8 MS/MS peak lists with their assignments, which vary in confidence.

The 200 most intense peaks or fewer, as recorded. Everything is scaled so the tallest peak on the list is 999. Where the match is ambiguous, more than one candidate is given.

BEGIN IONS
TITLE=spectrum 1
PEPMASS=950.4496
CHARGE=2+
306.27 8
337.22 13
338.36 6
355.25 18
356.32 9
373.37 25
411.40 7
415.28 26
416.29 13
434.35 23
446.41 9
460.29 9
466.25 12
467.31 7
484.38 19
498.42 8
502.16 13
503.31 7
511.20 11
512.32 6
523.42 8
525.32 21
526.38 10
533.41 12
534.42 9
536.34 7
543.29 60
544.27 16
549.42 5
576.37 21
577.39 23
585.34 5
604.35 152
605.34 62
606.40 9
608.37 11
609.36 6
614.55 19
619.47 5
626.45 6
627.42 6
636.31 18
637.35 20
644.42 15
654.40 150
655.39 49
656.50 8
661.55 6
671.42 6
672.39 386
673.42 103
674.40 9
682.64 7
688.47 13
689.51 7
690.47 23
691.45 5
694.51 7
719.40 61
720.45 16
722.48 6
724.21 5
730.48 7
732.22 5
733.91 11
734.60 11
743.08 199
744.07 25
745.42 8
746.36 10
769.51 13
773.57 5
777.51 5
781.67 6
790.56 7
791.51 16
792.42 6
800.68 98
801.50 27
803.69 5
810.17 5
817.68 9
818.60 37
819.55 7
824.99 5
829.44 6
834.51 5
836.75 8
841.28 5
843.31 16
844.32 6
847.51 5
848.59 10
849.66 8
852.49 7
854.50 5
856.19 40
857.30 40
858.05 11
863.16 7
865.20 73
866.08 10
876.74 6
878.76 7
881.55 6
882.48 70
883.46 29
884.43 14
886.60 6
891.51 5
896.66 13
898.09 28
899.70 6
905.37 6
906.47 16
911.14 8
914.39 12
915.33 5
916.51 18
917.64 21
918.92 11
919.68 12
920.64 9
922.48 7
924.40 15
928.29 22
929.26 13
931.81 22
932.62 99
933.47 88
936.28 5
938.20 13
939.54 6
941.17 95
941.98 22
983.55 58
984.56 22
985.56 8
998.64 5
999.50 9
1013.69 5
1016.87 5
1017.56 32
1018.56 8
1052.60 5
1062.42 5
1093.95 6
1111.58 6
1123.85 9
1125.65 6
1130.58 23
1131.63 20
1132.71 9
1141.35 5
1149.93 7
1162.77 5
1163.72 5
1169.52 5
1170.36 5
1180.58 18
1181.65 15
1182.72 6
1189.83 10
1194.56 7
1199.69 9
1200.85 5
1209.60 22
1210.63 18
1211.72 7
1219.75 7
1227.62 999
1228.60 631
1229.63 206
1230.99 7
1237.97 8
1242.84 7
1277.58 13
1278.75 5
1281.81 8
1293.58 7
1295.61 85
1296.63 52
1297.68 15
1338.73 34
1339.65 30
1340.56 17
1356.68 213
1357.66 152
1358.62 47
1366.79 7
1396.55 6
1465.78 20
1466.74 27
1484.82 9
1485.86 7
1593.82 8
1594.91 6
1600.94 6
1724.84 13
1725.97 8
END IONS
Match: GIEDKEPFTYDAVQMR isolated at M+1, probability 99%
Calculated monoisotopic mass: 1897.8880 Da
Explained intensity: 64%
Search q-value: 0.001
Fragment annotation:
ion	m/z
b4	415.28
y3	434.35
b5-H2O	525.32
b5-H2O iso1	526.38
b5	543.29
b5 iso1	544.27
y5	604.35
y5 iso1	605.34
b6-H2O	654.40
b6	672.39
b6 iso1	673.42
y6	719.40
y6 iso1	720.45
y12^2	743.08
y13^2	800.68
y7	882.48
y7 iso1	883.46
precursor-H2O^2	941.17
y8	983.55
y8 iso1	984.56
b9	1017.56
b9 iso1	1018.56
y9	1130.58
y9 iso1	1131.63
y10-H2O	1209.60
y10-H2O iso1	1210.63
y10	1227.62
y10 iso1	1228.60
b11	1295.61
b11 iso1	1296.63
y11	1356.68
y11 iso1	1357.66
y12-H2O	1466.74

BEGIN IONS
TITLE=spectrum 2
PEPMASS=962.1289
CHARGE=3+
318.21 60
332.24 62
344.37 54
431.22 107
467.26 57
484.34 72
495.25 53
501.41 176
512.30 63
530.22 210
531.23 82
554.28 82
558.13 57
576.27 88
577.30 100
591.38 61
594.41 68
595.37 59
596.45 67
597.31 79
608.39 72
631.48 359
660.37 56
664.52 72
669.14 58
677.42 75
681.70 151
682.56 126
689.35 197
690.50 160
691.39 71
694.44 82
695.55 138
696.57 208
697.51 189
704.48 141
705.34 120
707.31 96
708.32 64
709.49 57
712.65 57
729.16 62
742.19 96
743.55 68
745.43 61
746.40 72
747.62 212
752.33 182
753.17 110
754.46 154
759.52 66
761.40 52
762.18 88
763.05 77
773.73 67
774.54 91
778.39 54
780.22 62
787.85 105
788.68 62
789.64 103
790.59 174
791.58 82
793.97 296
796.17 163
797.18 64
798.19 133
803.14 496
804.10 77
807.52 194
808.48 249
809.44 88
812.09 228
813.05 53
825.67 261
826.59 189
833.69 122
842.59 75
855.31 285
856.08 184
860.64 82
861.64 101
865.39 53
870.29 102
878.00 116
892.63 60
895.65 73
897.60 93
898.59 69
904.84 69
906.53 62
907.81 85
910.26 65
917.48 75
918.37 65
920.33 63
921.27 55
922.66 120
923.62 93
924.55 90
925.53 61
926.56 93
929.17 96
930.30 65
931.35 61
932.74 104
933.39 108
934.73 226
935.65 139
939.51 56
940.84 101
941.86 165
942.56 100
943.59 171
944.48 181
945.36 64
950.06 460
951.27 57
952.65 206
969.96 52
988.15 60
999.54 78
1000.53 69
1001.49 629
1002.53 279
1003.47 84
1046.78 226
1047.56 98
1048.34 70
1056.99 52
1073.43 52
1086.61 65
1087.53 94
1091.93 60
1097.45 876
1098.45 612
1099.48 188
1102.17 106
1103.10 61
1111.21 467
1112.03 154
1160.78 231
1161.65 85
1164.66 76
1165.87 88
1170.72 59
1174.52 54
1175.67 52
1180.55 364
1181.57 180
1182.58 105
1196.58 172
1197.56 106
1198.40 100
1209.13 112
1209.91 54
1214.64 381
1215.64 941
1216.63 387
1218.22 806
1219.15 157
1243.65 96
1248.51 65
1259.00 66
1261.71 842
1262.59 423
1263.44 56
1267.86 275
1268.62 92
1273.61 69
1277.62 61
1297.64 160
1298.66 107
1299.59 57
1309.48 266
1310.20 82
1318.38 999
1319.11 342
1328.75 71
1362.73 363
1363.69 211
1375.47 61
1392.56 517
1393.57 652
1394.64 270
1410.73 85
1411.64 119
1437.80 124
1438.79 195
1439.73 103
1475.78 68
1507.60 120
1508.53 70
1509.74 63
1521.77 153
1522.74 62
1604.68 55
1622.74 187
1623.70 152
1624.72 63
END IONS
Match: TM(ox)TVDVESSYAHALTPYPAEITQSQK isolated at M+1, probability 99%
Calculated monoisotopic mass: 2882.3644 Da
Explained intensity: 27%
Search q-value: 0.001
Fragment annotation:
ion	m/z
y5	591.38
y11^2	631.48
y6	704.48
b14^2	761.40
b15-H2O^2	803.14
b15^2	812.09
y15^2	842.59
b16^2	860.64
y16^2	878.00
b17^2	941.86
y9	1001.49
y9 iso1	1002.53
y19^2	1046.78
y20^2	1111.21
y21^2	1160.78
y10	1164.66
y22^2	1218.22
y11-H2O	1243.65
y11	1261.71
y11 iso1	1262.59
y23^2	1267.86
y24^2	1318.38
y12	1362.73
y12 iso1	1363.69
y13	1475.78
b14	1521.77
b14 iso1	1522.74
b15	1622.74
b15 iso1	1623.70

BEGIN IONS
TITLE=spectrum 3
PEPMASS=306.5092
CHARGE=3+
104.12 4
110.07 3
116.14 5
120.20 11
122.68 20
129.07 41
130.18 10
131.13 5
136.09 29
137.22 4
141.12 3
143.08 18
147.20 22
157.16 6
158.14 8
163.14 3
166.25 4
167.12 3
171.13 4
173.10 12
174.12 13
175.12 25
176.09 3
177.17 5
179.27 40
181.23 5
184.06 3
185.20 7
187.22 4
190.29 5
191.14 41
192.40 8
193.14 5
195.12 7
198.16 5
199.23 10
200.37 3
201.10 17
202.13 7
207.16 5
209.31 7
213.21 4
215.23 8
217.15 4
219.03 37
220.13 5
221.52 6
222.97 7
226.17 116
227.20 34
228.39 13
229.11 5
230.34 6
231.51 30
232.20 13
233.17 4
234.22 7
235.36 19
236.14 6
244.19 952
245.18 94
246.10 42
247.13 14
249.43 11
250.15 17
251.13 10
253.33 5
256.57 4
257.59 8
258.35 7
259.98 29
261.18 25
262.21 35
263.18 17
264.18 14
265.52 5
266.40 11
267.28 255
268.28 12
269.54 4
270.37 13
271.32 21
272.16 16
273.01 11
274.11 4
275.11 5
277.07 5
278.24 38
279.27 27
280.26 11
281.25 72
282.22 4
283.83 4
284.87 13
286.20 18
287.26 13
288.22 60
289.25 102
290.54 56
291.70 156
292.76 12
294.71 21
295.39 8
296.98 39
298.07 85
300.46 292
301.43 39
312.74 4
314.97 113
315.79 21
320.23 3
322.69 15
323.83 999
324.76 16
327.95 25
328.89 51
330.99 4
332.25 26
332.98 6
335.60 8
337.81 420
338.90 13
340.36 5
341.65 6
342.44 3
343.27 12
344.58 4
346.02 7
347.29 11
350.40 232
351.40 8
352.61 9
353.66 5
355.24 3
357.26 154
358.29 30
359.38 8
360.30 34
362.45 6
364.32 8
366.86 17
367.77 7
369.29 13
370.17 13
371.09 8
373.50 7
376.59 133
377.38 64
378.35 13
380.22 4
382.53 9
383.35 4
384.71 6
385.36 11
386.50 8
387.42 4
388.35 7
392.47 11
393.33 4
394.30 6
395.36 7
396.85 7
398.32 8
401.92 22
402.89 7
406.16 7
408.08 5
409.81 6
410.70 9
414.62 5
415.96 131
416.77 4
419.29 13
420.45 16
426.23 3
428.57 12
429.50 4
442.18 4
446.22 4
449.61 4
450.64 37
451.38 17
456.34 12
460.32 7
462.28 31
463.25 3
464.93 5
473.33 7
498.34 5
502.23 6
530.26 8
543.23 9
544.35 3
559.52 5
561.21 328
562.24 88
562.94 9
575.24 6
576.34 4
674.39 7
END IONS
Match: SMKDVLPK, probability 90%
Calculated monoisotopic mass: 916.5052 Da
Precursor error: +0.6 ppm
Explained intensity: 39%
Fragment annotation:
ion	m/z
y1-H2O	129.07
y1	147.20
a2	191.14
b2	219.03
y2-H2O	226.17
y2	244.19
b5^2	281.25
b6^2	337.81
y6^2	350.40
y3	357.26
y3 iso1	358.29
y7^2	415.96
b4	462.28
b4 iso1	463.25
b5	561.21
b5 iso1	562.24

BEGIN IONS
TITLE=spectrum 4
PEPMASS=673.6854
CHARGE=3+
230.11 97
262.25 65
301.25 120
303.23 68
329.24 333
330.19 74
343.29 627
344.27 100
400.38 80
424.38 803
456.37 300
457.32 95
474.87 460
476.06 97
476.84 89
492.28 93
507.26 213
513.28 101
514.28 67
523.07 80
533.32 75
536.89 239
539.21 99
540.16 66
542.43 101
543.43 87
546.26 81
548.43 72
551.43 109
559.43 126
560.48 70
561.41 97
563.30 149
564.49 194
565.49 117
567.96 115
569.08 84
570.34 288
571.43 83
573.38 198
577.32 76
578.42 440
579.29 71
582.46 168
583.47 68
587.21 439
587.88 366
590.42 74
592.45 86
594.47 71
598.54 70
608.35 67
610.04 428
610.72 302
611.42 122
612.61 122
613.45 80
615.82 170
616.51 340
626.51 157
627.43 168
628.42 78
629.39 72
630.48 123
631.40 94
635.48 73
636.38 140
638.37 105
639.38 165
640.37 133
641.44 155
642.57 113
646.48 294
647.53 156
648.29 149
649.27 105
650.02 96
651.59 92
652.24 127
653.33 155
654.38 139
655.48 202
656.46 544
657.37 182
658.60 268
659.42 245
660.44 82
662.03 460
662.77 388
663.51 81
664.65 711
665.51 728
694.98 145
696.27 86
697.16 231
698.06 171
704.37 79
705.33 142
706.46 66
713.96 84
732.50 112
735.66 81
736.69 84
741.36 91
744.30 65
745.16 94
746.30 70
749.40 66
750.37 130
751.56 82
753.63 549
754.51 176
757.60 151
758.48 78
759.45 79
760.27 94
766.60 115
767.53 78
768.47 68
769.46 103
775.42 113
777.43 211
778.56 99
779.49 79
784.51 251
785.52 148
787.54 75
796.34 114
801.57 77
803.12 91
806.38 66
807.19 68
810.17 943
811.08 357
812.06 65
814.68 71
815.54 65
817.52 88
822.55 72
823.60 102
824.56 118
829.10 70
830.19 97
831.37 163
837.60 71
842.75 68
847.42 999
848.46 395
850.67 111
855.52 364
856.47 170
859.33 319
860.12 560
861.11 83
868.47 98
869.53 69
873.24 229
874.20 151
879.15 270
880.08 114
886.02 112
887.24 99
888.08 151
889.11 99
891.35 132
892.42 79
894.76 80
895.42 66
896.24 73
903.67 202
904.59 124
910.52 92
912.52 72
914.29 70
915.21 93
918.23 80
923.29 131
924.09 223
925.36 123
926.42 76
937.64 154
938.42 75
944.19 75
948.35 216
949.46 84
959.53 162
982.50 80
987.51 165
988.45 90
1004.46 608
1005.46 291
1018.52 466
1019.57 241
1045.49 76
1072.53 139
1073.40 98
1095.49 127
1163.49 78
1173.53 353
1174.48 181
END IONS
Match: TAQVLITKPDFFHEESR isolated at M+1, probability 60%
Fragment annotation:
ion	m/z
y2	262.25
b3	301.25
y5^2	329.24
b5	513.28
y9^2	582.46
b6	626.51
y10^2	646.48
y12^2	753.63
y13^2	810.17
b14^2	814.68
b8	855.52
b8 iso1	856.47
y14^2	859.33
b15^2	879.15
y9	1163.49

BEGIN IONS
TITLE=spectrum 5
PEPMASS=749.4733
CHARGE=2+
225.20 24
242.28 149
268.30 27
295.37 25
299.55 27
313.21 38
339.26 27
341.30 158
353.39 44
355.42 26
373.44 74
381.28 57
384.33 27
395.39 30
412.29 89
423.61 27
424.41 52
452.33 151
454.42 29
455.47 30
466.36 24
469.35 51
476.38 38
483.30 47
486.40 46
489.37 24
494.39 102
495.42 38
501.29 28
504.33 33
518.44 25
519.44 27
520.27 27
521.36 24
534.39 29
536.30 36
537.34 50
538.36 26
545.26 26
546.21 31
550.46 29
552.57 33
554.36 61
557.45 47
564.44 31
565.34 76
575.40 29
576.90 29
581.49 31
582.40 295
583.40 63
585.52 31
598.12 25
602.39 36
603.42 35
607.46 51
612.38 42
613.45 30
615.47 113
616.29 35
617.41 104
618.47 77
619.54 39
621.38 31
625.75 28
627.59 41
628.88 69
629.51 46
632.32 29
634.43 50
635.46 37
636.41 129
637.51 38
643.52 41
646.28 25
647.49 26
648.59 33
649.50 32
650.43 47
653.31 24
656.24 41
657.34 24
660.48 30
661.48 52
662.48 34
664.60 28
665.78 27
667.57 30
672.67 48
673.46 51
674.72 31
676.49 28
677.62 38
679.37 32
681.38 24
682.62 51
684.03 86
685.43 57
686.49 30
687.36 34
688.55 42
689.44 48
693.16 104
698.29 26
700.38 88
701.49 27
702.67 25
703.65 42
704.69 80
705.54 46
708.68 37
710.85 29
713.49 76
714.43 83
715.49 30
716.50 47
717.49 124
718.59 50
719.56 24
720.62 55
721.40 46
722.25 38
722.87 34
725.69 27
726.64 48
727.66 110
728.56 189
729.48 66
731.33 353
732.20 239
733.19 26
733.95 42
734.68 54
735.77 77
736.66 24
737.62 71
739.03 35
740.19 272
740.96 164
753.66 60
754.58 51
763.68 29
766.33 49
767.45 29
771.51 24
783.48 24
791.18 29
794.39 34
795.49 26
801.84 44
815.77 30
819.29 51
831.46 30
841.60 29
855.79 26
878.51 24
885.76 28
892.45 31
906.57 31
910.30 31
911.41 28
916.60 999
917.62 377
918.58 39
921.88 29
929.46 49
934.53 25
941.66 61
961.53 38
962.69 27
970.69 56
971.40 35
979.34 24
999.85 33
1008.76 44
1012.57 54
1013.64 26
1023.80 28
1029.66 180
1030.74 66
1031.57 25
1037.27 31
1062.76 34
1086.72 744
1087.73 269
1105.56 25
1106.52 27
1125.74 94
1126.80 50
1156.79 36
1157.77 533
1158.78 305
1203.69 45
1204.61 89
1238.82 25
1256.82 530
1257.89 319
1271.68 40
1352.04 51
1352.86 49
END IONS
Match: LQVAGLYPVAILIK, probability 99%
Calculated monoisotopic mass: 1496.9330 Da
Precursor error: -0.7 ppm
Explained intensity: 43%
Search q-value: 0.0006
Fragment annotation:
ion	m/z
b2-NH3	225.20
b2 or y2-H2O	242.28
a3	313.21
b3	341.30
a4	384.33
b4	412.29
b5-NH3	452.33
y4	486.40
a6	554.36
y5	557.45
b6-NH3	565.34
b6	582.40
b6 iso1	583.40
y13^2	693.16
a7	717.49
y8	916.60
y8 iso1	917.62
b9	941.66
b10	1012.57
b10 iso1	1013.64
y9	1029.66
y9 iso1	1030.74
y10	1086.72
y10 iso1	1087.73
b11	1125.74
b11 iso1	1126.80
y11	1157.77
y11 iso1	1158.78
y12	1256.82
y12 iso1	1257.89

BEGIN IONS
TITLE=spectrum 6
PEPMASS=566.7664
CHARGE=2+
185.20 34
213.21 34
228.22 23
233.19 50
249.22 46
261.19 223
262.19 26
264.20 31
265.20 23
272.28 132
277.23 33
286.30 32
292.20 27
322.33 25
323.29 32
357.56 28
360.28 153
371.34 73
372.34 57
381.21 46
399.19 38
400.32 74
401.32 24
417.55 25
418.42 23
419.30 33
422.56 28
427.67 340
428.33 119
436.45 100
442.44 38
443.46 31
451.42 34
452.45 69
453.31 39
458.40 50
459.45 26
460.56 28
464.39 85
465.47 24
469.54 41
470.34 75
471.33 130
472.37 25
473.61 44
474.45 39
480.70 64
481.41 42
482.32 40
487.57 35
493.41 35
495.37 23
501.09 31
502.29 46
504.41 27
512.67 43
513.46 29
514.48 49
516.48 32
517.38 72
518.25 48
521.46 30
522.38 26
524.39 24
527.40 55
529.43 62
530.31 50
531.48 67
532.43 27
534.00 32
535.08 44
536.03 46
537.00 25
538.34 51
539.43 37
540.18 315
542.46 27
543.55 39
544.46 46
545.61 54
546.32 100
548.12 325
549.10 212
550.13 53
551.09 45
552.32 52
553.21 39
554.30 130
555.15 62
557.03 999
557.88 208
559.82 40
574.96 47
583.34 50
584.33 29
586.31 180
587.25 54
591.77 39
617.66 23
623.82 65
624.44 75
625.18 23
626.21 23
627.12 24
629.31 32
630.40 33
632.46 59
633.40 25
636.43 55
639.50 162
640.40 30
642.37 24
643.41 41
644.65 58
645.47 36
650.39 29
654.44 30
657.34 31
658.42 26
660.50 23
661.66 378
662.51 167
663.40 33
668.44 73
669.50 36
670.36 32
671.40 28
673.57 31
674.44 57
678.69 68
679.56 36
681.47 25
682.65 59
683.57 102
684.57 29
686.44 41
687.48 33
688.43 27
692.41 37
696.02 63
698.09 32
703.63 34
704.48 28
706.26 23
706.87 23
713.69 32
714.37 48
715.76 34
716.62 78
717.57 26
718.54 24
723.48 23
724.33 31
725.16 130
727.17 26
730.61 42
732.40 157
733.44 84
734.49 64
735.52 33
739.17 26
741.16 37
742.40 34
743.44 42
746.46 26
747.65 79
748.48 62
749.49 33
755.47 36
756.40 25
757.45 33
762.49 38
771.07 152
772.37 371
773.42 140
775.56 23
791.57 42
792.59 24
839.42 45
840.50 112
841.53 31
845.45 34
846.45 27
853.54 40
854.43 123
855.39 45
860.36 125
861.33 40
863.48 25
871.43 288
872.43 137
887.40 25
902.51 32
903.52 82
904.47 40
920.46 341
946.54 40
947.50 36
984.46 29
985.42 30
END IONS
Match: MEVWDAQPR isolated at M+1, probability 99%
Calculated monoisotopic mass: 1130.5179 Da
Explained intensity: 28%
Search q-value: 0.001
Fragment annotation:
ion	m/z
b2	261.19
y2	272.28
b3	360.28
y3	400.32
y3 iso1	401.32
y7^2	436.45
y4	471.33
y4 iso1	472.37
b4	546.32
precursor-H2O^2	557.03
y5	586.31
y5 iso1	587.25
b6	732.40
b6 iso1	733.44
y6	772.37
y6 iso1	773.42
y7-NH3	854.43
y7-NH3 iso1	855.39
b7	860.36
b7 iso1	861.33
y7	871.43
y7 iso1	872.43

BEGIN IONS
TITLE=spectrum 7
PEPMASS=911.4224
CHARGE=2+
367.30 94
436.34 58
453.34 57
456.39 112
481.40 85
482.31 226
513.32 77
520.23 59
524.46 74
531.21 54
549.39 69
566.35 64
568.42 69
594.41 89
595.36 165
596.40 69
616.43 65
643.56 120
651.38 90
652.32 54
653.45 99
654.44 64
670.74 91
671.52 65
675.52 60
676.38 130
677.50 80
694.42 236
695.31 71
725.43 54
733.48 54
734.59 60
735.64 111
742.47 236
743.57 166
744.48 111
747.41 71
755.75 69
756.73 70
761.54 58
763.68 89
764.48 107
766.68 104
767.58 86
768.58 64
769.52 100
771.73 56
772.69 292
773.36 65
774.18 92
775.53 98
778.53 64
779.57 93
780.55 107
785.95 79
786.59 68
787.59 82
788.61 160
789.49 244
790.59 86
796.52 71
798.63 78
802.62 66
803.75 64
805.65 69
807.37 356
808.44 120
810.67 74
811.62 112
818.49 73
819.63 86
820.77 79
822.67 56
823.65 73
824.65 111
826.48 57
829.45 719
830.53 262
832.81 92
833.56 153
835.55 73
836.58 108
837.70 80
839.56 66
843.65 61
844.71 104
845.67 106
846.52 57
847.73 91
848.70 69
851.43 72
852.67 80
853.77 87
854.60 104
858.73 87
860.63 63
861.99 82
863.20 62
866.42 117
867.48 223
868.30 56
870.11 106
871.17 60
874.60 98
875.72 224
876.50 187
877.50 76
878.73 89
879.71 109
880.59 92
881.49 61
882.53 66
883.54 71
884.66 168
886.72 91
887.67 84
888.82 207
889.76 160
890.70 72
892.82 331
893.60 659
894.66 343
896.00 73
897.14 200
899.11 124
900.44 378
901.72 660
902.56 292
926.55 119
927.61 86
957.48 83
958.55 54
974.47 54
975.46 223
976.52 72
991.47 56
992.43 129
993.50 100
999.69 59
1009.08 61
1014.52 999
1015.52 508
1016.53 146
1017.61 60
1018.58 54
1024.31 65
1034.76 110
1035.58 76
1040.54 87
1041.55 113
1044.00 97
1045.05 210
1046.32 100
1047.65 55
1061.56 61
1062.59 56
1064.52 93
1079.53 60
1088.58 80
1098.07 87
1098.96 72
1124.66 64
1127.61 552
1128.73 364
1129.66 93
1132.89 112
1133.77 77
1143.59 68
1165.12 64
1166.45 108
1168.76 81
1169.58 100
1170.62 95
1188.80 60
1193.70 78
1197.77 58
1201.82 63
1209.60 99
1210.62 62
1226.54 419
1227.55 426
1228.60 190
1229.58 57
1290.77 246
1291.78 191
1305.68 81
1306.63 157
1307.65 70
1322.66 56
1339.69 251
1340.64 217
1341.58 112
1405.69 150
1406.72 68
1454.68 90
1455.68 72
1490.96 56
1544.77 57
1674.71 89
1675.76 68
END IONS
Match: GVDGSDYINASFIDGYK isolated at M+1, probability 99%
Calculated monoisotopic mass: 1819.8265 Da
Explained intensity: 36%
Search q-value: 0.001
Fragment annotation:
ion	m/z
y3	367.30
y4	482.31
b6-H2O	513.32
b6	531.21
y5	595.36
y5 iso1	596.40
b7-H2O	676.38
b7 or y12-H2O^2	694.42
y6-NH3	725.43
y6	742.47
y14^2	775.53
b8	807.37
b8 iso1	808.44
y7	829.45
y7 iso1	830.53
y8-NH3	883.54
y8	900.44
precursor-H2O^2	901.72
b10-H2O	974.47
b10-NH3	975.46
b10-NH3 iso1	976.52
b10	992.43
b10 iso1	993.50
y9	1014.52
y9 iso1	1015.52
b11-H2O	1061.56
b11	1079.53
y10	1127.61
y10 iso1	1128.73
b12	1226.54
y11	1290.77
y11 iso1	1291.78
b13-NH3	1322.66
b13	1339.69
b13 iso1	1340.64
y12	1405.69
y12 iso1	1406.72
b14	1454.68
b14 iso1	1455.68
b16	1674.71
b16 iso1	1675.76

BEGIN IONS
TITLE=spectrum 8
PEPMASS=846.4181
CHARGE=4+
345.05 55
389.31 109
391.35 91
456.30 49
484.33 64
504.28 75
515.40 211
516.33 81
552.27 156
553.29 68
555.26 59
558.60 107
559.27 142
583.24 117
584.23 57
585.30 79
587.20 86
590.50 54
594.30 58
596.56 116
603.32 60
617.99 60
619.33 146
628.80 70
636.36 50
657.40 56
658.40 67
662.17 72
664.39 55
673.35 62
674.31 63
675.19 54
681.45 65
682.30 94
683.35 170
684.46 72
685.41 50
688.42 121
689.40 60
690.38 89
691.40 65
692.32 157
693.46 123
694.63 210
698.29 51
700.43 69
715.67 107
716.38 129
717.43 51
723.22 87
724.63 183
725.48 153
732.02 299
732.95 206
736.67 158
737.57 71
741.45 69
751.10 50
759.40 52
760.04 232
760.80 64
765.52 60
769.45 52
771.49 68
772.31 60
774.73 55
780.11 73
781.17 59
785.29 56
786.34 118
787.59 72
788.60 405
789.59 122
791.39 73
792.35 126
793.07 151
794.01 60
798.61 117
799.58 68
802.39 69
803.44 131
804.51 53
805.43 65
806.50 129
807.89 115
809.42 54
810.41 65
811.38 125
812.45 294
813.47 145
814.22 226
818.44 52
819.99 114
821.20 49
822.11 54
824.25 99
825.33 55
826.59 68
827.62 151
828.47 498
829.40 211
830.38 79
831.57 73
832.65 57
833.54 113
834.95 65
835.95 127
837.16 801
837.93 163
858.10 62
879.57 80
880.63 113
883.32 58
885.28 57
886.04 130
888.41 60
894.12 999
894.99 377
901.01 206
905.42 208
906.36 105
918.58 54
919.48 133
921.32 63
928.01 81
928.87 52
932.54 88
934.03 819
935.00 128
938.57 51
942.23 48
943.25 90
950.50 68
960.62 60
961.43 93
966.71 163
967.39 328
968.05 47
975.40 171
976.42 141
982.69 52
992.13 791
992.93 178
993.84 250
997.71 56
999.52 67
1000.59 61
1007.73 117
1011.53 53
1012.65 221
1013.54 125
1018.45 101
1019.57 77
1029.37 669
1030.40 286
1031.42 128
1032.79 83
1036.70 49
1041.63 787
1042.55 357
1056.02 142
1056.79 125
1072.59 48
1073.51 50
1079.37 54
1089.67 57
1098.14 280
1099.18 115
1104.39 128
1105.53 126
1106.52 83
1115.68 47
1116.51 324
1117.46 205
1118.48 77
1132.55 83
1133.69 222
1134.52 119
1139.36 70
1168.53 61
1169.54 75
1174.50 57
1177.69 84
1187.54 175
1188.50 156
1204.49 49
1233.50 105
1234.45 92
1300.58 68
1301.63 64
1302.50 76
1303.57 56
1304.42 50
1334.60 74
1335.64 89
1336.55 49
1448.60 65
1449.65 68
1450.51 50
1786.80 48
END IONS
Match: TNMHVVEFSEERN(deam)NVPVVLASPEDGKVQEK, probability 25%; TNMHVVEFSEERNN(deam)VPVVLASPEDGKVQEK, probability 25%; TNMHVVEFSEERNNVPVVLASPEDGKVQEK isolated at M+1, probability 20%
Fragment annotation for the first candidate:
ion	m/z
b4	484.33
y9^2	515.40
b5	583.24
b5 iso1	584.23
b6	682.30
y6	688.42
y6 iso1	689.40
y15^2	798.61
y7	803.44
y7 iso1	804.51
b7	811.38
b15^2	894.12
y8	932.54
b16-H2O^2 or y25^3	934.03
b16^2	943.25
y26^3	967.39
b17^2	992.13
y9-H2O	1011.53
y9	1029.37
y9 iso1	1030.40
y10	1116.51
y10 iso1	1117.46
b10	1174.50
b21^2	1177.69
y11	1187.54
y11 iso1	1188.50
y12	1300.58
y12 iso1	1301.63

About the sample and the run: Sample source (organism): Magallana gigas. Sample conditions: material: gill mitochondria; extract: phosphoprotein-enriched mitochondrial proteins. Protein cleavage by trypsin. Fragment masses are of low resolution, good to about 0.5 m/z.